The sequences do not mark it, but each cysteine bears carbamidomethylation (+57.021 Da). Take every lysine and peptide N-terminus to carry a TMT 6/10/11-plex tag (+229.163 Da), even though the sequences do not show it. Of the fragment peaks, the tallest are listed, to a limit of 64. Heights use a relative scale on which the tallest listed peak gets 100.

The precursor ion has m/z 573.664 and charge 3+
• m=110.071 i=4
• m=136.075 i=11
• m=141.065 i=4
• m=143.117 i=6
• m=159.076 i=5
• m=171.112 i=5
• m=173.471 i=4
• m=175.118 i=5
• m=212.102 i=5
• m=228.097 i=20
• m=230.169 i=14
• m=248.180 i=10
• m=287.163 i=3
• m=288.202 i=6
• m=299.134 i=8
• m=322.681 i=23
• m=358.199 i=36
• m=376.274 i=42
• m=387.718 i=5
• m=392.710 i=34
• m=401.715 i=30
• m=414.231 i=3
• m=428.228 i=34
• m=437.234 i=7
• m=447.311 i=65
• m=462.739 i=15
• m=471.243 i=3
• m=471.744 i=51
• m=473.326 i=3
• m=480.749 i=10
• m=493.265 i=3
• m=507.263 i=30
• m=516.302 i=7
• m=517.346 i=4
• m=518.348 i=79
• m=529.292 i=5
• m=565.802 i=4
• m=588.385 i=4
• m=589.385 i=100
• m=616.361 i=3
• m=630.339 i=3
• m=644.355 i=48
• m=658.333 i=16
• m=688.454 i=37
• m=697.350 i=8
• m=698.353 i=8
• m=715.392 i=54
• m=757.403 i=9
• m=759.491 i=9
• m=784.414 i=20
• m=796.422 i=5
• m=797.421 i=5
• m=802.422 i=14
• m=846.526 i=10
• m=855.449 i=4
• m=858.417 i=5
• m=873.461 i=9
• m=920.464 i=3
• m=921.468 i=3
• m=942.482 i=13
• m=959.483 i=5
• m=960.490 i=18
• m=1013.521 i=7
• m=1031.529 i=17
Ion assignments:
- y1, 376.274
- y2, 447.311
- y3, 518.348
- y4, 589.385
- y5, 688.454
- y6, 759.491
- y7, 846.526
- b6, 644.355
- b7, 715.392
- b8, 802.422
- b9, 873.461
- b10, 960.490
- b11, 1031.529
- b8-H2O, 784.414
- b9-H2O, 855.449
- b10-H2O, 942.482
- b11-H2O, 1013.521
- a6, 616.361
- internal AS-H2O, 141.065
- internal AV-CO, 143.117
- internal AS, 159.076
- internal AV, 171.112
- tag ion, 230.169
Peptide call: SAGAGAASASAVAAAK, 0.99
Mods: only the fixed ones | Formula: C67[13C]8H129N19[15N]2O24 | Calculated mass: 1717.9728 Da | Intensity explained: 56% | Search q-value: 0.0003 | Protein: Putative microtubule binding protein (CTHT_0022150, G0S410) | Protein positions: 158-173 | Organism: Chaetomium thermophilum | Precursor neutral mass: 1717.970 Da | Order taken from the database: S1-A6

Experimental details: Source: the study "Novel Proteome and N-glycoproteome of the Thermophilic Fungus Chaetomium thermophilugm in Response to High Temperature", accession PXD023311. The sample is from Thermochaetoides thermophila. Recorded for this sample: strain: CGMCC 3.17990; material: mycelium; medium: CCM medium; time: 3 days growth; temperature: 30, 50 and 55 °C mixed in one TMT set; fraction: 12. Cleaved with trypsin. Tandem mass spectra were obtained on Q Exactive Plus by means of HCD fragmentation.